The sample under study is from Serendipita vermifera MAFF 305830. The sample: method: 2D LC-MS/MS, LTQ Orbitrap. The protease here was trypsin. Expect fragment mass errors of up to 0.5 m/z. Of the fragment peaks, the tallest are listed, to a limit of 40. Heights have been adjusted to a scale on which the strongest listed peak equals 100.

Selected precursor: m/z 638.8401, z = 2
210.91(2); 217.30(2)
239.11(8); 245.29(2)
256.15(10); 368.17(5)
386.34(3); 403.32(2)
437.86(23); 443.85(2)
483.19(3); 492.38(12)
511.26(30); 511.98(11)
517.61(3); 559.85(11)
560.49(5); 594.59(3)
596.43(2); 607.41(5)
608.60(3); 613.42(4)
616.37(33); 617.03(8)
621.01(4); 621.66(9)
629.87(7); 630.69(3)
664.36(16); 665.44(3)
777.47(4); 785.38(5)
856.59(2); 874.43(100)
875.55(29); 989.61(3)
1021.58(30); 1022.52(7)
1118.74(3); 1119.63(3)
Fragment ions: 492.38 (y4) | 607.41 (y5) | 664.36 (y6) | 777.47 (y7) | 874.43 (y8) | 437.86 (y8++) | 1021.58 (y9) | 511.26 (y9++) | 1118.74 (y10) | 559.85 (y10++) | 256.15 (b2) | 403.32 (b3) | 613.42 (b5) | 785.38 (b7) | 989.61 (b9) | 856.59 (y8-H2O) | 239.11 (b2-NH3) | 629.87 (precursor-H2O++) | 665.44 (y6 isotope) | 875.55 (y8 isotope) | 1022.52 (y9 isotope) | 1119.63 (y10 isotope)
Peptide matches: {"[Carbamidomethyl]-TPFPLGDGFIR": "medium"}
Precursor neutral mass: 1275.666 Da